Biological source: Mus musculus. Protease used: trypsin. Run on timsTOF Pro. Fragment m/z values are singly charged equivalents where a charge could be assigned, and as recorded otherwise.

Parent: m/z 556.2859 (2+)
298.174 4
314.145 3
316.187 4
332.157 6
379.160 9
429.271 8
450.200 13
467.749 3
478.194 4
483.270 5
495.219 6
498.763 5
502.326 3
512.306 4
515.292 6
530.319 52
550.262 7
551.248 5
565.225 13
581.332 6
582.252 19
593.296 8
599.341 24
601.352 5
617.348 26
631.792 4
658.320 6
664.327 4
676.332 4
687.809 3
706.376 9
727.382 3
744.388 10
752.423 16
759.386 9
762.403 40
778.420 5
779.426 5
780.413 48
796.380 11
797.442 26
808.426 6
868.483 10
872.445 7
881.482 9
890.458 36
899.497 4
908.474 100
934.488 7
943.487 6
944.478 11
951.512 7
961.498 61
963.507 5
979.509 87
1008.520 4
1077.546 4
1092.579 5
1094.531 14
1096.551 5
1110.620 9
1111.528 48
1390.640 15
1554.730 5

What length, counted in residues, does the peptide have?
Peptide length = 9 residues.

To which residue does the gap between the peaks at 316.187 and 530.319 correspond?
That is a gap of 214.132, so it matches lysine (K) with hydroxyisobutyrylation (residue mass 214.132).

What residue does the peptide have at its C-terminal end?
N, that is, asparagine.

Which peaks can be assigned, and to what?
298.174 b3-H2O | 314.145 y3-H2O | 316.187 b3 | 332.157 y3 | 379.160 int SYQ | 429.271 int TLK(hib) | 450.200 int SYQA | 478.194 y4-NH3 | 495.219 y4 | 502.326 a4 | 512.306 b4-H2O | 530.319 b4 | 565.225 y5-NH3 | 582.252 y5 | 593.296 int K(hib)SYQ | 599.341 b5-H2O | 617.348 b5 | 752.423 a6 | 762.403 b6-H2O | 780.413 b6 | 796.380 y6 | 890.458 b7-H2O | 908.474 b7 | 951.512 a8 | 961.498 b8-H2O | 979.509 b8

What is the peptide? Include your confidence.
{"TTLK(hib)SYQAN": "90%"}

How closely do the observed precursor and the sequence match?
The error is +1.4 ppm relative to the theoretical m/z of 556.2851.

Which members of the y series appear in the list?
y3, y4, y5 and y6.

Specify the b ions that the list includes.
b3, b4, b5, b6, b7 and b8.

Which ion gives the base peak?
The peak at m/z 908.474 is the ion b7, which here means the first 7 residues (TTLKSYQ), charge 1+.